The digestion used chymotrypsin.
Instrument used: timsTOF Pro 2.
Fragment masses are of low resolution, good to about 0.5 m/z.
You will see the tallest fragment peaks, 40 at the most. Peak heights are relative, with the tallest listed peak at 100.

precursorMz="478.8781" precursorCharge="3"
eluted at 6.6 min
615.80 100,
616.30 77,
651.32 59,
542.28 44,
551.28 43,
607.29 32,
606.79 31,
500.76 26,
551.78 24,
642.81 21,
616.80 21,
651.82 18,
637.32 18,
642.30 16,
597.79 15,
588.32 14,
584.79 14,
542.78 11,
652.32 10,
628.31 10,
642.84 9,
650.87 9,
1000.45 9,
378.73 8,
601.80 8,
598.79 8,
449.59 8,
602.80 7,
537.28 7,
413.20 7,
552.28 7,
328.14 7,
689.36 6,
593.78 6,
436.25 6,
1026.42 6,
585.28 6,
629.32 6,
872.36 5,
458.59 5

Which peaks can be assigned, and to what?
588.32,b5
378.73,b7 2+ +PA
436.25,b8 2+ +D
1000.45,b9 +E
500.76,b9 2+
551.28,b10 2+ +T
615.80,b11 2+ +E
651.32,b12 2+ +A
328.14,b3-NH3
542.28,b10-H2O 2+
606.79,b11-H2O 2+
642.30,b12-H2O 2+

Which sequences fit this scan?
KESKDPADETEAD
Reliability: high, 99%

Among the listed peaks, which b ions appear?
b5, b7, b8, b9, b10, b11 and b12.

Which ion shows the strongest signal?
That's b11 2+ at m/z 615.80, in other words the first 11 residues (KESKDPADETE), charge 2+.

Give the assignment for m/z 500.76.
That's b9 2+ at m/z 500.76, in other words the first 9 residues (KESKDPADE), charge 2+.